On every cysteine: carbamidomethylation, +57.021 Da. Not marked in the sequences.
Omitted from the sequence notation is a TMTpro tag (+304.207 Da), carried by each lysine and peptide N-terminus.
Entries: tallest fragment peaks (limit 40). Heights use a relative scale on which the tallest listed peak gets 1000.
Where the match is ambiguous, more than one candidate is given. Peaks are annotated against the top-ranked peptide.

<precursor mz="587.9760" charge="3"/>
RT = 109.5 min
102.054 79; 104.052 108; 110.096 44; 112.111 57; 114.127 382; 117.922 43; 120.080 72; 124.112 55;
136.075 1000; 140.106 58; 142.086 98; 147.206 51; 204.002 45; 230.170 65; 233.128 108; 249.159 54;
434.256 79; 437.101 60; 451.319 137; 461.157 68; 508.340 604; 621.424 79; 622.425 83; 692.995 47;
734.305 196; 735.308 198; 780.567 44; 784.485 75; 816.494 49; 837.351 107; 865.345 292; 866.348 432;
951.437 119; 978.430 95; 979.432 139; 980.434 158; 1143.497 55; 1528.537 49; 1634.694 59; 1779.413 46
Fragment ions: 451.319 -> y1 +K, 508.340 -> y2 +G, 621.424 -> y3 +L, 784.485 -> y4 +Y, 434.256 -> b1 +E, 734.305 -> b3 +Y[Phospho]G, 865.345 -> b4 +M, 978.430 -> b5 +I, 837.351 -> a4, 102.054 -> imm E, 104.052 -> imm M, 136.075 -> imm Y
Best candidate: EY[Phospho]GMIYLGK
Assignment confidence: 99%
Mods: phosphorylation on Y2
Chemical formula: C66[13C]14H127N12[15N]4O23PS
Error: -0.4 ppm
Matched intensity: 51%
Cleavages seen: 7 of 8
Protein match: Staphylococcal nuclease domain-containing protein 1 (SND1, Q7KZF4)
Position in protein: 108-116
Species: Homo sapiens

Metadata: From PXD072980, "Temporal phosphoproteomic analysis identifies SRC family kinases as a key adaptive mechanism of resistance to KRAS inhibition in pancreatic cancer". Organism: Homo sapiens. Sample details: strain: SW1990; material: pancreatic cancer cells. Proteins were proteolysed with trypsin. Instrument = Orbitrap Exploris 480; fragmentation = HCD.